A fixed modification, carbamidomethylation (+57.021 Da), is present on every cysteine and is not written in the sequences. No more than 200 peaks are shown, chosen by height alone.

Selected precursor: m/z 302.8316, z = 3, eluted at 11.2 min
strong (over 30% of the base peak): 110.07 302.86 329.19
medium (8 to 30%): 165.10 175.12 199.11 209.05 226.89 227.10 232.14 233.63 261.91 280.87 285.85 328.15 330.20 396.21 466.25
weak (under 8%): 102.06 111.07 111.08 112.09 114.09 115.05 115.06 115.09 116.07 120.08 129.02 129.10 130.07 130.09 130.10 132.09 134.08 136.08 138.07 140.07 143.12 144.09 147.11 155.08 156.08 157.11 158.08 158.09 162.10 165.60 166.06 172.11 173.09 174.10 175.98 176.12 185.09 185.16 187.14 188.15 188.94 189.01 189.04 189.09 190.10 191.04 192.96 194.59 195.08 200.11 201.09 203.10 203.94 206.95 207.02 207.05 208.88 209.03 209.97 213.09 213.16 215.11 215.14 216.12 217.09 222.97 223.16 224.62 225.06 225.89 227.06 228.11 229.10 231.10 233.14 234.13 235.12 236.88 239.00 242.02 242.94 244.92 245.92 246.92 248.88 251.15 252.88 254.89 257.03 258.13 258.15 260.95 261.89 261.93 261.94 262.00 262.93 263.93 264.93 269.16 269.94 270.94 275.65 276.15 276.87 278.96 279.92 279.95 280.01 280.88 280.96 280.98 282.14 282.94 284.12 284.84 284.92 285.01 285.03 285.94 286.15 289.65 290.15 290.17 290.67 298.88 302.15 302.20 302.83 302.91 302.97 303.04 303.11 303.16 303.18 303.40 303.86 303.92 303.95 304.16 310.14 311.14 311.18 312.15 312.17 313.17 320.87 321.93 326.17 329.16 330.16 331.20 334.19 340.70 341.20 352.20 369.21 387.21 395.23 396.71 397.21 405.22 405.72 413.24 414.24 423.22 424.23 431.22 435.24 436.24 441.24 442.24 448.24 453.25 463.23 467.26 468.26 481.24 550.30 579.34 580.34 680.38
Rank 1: PETLHPGR
Conf.: confident
Other contenders: none
Modifications: none
Molecular formula: C39H63N13O12
Monoisotopic mass: 905.4719 Da
Mass error: +1.2 ppm
Bonds covered: 7 of 7
Species: Homo sapiens
Neutral mass: 905.473 Da
Peaks accounted for:
175.12 y1+
232.14 y2+
329.19 y3+
165.10 y3++
466.25 y4+
233.63 y4++
579.34 y5+
290.17 y5++
680.38 y6+
340.70 y6++
405.22 y7++
227.10 b2+
328.15 b3+
441.24 b4+
289.65 b5++
157.11 y1-H2O+
158.09 y1-NH3+
215.11 y2-NH3+
311.18 y3-H2O+
312.17 y3-NH3+
448.24 y4-H2O+
396.21 y7-H2O++
310.14 b3-H2O+
423.22 b4-H2O+
199.11 a2+
413.24 a4+
302.83 precursor+++
155.08 internal PG
187.14 internal TL-CO
203.10 internal ET-CO
213.09 internal ET-H2O
215.14 internal TL
223.16 internal LH-CO
231.10 internal ET
235.12 internal HP
251.15 internal LH
334.19 internal TLH-H2O
352.20 internal TLH
481.24 internal ETLH
102.06 Imm-E
110.07 Imm-H
112.09 Imm-R-NH3
111.08 Imm-H isotope
165.60 y3++ isotope
176.12 y1+ isotope
188.15 internal TL-CO isotope
200.11 a2+ isotope
228.11 b2+ isotope
233.14 y2+ isotope
234.13 y4++ isotope
290.15 b5++ isotope
290.67 y5++ isotope
311.14 b3-H2O+ isotope
313.17 y3-NH3+ isotope
329.16 b3+ isotope
330.16 b3+ 2nd isotope
330.20 y3+ isotope
331.20 y3+ 2nd isotope
341.20 y6++ isotope
396.71 y7-H2O++ isotope
405.72 y7++ isotope
414.24 a4+ isotope
424.23 b4-H2O+ isotope
442.24 b4+ isotope
467.26 y4+ isotope
468.26 y4+ 2nd isotope
580.34 y5+ isotope

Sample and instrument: Source organism: Homo sapiens. Conditions of this sample: material: blood plasma. The protease here was trypsin. Note that fragmentation was by HCD.